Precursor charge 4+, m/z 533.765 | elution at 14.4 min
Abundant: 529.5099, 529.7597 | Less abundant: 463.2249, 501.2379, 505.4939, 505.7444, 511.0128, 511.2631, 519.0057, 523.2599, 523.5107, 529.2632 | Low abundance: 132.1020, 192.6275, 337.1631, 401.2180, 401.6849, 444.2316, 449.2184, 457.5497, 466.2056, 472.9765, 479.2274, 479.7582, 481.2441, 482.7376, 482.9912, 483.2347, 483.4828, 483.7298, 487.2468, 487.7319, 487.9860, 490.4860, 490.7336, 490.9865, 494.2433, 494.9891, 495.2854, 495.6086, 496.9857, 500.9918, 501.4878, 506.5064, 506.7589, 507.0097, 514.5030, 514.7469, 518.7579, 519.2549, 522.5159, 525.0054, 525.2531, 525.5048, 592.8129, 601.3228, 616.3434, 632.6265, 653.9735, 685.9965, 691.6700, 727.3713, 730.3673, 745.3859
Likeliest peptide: RARC(+57.02)EEESRGREGAERAL [99%]
PTMs: carbamidomethylation on C4
Calculated monoisotopic mass: 2131.0301 Da
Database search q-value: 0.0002
Residues the ladder does not order: R1-R3, C4-E5, S8-R9, G10-R11, A14-A17
Fragment matches: 132.10 [y(1)+]; 192.63 [b(3)++]; 337.16 [b(5)++]; 401.22 [y(11)+++]; 401.68 [b(6)++]; 444.23 [y(12)+++]; 463.22 [b(11)+++]; 466.21 [b(7)++]; 479.76 [y(9)++]; 487.25 [y(13)+++]; 525.25 [b(13)+++]; 529.26 [precursor-H2O++++]; 529.51 [precursor-NH3++++]; 529.76 [precursor-NH3++++ iso1]; 592.81 [y(11)-NH3++]; 601.32 [y(11)++]; 616.34 [y(6)+]; 727.37 [y(7)-H2O+]; 730.37 [y(13)++]; 745.39 [y(7)+]

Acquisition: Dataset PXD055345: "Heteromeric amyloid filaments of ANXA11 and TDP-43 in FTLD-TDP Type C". The sample was obtained from Homo sapiens. Recorded for this sample: material: prefrontal cortex, sarkosyl-insoluble filament extract; clinical group: FTLD-TDP type C; extract: sarkosyl-insoluble, chymotrypsin digest; fraction: 4. The digest was prepared with chymotrypsin. Instrument: Q Exactive Plus (fragmentation by HCD).